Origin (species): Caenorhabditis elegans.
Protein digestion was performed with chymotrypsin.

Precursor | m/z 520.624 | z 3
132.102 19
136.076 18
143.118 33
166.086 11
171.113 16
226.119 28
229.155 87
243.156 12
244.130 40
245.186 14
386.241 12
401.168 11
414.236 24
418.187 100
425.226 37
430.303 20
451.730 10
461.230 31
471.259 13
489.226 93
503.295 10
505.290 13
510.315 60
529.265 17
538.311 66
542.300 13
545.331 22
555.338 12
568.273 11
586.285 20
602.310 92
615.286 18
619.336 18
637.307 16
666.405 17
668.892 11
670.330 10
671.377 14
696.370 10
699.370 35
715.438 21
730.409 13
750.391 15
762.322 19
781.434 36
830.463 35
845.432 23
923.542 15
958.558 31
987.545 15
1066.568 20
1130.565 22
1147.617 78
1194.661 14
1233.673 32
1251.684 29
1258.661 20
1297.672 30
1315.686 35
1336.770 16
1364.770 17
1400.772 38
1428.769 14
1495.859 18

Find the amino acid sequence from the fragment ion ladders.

The neutral mass calculated from the precursor m/z 520.624 and charge 3+ is 1558.850 Da.

From a start of water plus a proton (19.018), the y ions read from the C-terminal end:
y1 132.102: +113.084 = L/I
y2 245.186: +113.084 = L/I
y4 430.303: +185.117 = a mass that would fit G + K
y5 545.331: +115.028 = D
y7 715.438: +170.107 = a mass that would fit A + V, or G + L/I
y8 830.463: +115.025 = D
y9 958.558: +128.095 = K
The whole peptide (MH+) lies 601.30 above the last y ion, matching a gap, left open

The b ions, taken from the N-terminus, build up from a proton (1.007):
b? 418.187: +417.180 = a gap, left open
b? 489.226: +71.039 = A
b? 602.310: +113.084 = L/I
b? 730.409: +128.099 = K
b? 845.432: +115.023 = D
b? 1130.565: +285.133 = a mass that would fit E + R, or V + W
b? 1258.661: +128.096 = K
b? 1315.686: +57.025 = G
b? 1428.769: +113.083 = L/I
Step from the final b ion to the whole peptide (MH+ - H2O): 113.08 = L/I

What the steps support is <417.180>ALKD<170.107>DKGLL; they leave the rest open. L stands for leucine or isoleucine, which have the same mass.

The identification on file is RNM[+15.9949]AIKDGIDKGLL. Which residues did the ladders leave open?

417.180 = RNM[+15.9949] (calculated 417.179)
170.107 = GI (calculated 170.106)
The peptide's calculated mass is 1558.850 Da.

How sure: 0.99
Peak assignments: {"132.102": "y1", "243.156": "a2", "245.186": "y2", "401.168": "DGID internal", "414.236": "IKDG internal", "418.187": "b3", "425.226": "b4-CH4SO", "430.303": "y4", "451.730": "b8²⁺", "461.230": "a4", "489.226": "b4", "538.311": "b5-CH4SO", "545.331": "y5", "602.310": "b5", "666.405": "b6-CH4SO", "715.438": "y7", "730.409": "b6", "781.434": "b7-CH4SO", "830.463": "y8", "845.432": "b7", "958.558": "y9", "1066.568": "b10-CH4SO", "1130.565": "b10", "1194.661": "b11-CH4SO", "1251.684": "b12-CH4SO", "1258.661": "b11", "1297.672": "b12-H2O", "1315.686": "b12", "1364.770": "b13-CH4SO", "1400.772": "a13", "1428.769": "b13"}